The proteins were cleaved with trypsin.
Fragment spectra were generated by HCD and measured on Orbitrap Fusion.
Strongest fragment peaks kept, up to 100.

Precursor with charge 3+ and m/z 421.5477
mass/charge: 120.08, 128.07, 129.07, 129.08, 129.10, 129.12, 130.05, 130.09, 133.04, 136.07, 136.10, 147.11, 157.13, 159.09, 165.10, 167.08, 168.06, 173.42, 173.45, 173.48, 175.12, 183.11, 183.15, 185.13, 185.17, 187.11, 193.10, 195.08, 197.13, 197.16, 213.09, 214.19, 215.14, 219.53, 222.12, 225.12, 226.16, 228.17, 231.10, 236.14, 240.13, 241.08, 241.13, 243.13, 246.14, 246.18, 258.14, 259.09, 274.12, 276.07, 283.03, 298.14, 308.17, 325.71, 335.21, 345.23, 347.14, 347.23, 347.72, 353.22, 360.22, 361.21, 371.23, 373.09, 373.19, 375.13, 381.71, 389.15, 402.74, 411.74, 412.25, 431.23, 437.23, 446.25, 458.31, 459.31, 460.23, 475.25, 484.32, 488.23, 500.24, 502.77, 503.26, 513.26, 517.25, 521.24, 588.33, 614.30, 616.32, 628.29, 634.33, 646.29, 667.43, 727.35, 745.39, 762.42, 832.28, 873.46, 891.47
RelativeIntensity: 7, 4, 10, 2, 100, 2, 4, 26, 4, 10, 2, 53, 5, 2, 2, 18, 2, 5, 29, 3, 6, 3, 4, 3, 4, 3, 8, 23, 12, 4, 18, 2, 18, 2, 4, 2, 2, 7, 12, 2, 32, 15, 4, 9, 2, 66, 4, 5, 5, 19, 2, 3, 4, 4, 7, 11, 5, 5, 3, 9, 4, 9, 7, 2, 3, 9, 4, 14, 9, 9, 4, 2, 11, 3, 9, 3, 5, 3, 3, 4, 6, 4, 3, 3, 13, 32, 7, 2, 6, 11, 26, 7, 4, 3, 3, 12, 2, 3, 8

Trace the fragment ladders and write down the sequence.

The precursor at m/z 421.5477 with charge 3+ has a neutral mass of 1261.621 Da.

y ions: C-terminus first, starting mass water plus a proton (19.018):
y1 147.11: +128.09 = K
y2 246.18: +99.07 = V
y3 361.21: +115.03 = D
y4 521.24: +160.03 = C(+57.02)
y5 634.33: +113.09 = L/I
y6 762.42: +128.09 = K
y7 891.47: +129.05 = E
Subtracting the last y ion from MH+: 371.16 = a gap (residues unknown)

These steps get as far as [371.16 Da]EKLC[+57.0215]DVK, leaving the gaps open. I and L are not distinguished.

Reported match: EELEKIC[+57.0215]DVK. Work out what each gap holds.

371.16: EEL, 371.169 by calculation
The peptide's calculated mass is 1261.622 Da.

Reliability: secure
Fragment annotation: 129.10: y1-H2O | 130.09: y1-NH3 | 133.04: imm C(cam) | 147.11: y1 | 228.17: y2-H2O | 231.10: a2 | 241.08: b2-H2O | 246.18: y2 | 259.09: b2 | 353.22: int(LEK-H2O) | 361.21: y3 | 371.23: int(LEK) | 375.13: int(C[+57.0215]DV) | 381.71: y6 2+ | 389.15: int(IC[+57.0215]D) | 437.23: y7-H2O 2+ | 517.25: int(KIC[+57.0215]D) | 521.24: y4 | 616.32: y5-H2O | 634.33: y5 | 745.39: y6-NH3 | 762.42: y6 | 873.46: y7-H2O | 891.47: y7